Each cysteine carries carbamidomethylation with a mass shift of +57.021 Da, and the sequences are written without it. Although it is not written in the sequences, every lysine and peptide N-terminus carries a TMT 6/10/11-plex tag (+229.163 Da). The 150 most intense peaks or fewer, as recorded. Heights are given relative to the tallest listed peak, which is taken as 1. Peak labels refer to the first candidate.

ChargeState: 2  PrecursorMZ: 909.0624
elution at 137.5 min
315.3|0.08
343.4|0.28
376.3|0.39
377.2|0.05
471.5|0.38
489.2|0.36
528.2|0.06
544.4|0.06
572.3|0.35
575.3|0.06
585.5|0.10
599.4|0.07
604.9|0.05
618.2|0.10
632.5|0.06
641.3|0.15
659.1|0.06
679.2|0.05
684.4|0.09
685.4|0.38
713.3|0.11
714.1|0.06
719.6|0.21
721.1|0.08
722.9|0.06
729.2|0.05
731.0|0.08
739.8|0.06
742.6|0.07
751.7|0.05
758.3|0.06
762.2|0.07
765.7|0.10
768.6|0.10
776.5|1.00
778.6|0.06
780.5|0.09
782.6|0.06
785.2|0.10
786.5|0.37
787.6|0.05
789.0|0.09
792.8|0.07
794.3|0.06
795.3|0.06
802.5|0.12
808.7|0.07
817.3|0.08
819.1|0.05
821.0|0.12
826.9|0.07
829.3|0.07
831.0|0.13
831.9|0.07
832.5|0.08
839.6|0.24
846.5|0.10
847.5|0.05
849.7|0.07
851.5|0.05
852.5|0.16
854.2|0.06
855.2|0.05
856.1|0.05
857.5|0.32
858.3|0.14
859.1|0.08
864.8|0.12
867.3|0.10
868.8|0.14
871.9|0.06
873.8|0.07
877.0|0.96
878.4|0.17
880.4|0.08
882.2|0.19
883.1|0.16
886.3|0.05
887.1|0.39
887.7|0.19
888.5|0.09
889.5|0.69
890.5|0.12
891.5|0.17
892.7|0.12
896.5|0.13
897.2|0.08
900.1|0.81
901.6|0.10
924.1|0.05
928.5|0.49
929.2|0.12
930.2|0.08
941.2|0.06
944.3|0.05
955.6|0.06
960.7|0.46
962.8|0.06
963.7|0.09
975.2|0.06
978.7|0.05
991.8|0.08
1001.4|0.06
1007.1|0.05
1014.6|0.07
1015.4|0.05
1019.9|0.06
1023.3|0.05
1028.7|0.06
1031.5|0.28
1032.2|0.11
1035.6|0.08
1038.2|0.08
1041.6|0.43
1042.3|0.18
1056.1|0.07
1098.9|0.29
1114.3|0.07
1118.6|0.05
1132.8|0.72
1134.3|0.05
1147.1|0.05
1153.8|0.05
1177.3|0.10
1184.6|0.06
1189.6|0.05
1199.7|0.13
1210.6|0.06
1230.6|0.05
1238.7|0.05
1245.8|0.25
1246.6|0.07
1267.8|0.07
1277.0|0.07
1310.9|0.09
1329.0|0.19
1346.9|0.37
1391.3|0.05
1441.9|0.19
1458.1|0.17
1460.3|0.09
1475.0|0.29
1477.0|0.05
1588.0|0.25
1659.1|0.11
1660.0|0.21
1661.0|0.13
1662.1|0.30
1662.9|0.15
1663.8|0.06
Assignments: 376.3 y1, 489.2 y2, 618.2 y3, 719.6 y4, 776.5 y5, 889.5 y6, 960.7 y7, 1031.5 y8, 1132.8 y9, 1245.8 y10, 1346.9 y11, 1475.0 y12, 343.4 b1, 471.5 b2, 572.3 b3, 685.4 b4, 786.5 b5, 857.5 b6, 928.5 b7, 1041.6 b8, 1098.9 b9, 1199.7 b10, 1441.9 b12, 1014.6 y8-NH3, 768.6 b5-H2O, 839.6 b6-H2O, 1310.9 b11-H2O, 315.3 a1, 544.4 a3, 900.1 precursor-H2O++, 377.2 y1 isotope, 787.6 b5 isotope, 890.5 y6 isotope
Peptide candidates:
* LQTLTAALGTELK 99%
Molecular formula: C76[13C]8H147N17[15N]2O24 | Precursor error: +1.5 ppm | Backbone bonds with an ion: 12 of 12 | Protein: Dynein-1-alpha heavy chain (PAPYR_6141, A0ABQ8UIC2) | Position in protein: 288-300 | Neutral mass: 1816.110 Da

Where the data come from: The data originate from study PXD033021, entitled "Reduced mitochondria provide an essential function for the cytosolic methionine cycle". Organism of origin: Paratrimastix pyriformis. Recorded for this sample: material: cells; tmt channels: differential centrifugation subcellular fractions (LOPIT). The sample was digested using trypsin. Recorded with CID fragmentation (instrument: Orbitrap Fusion). Fragment m/z values are accurate only to about 0.5.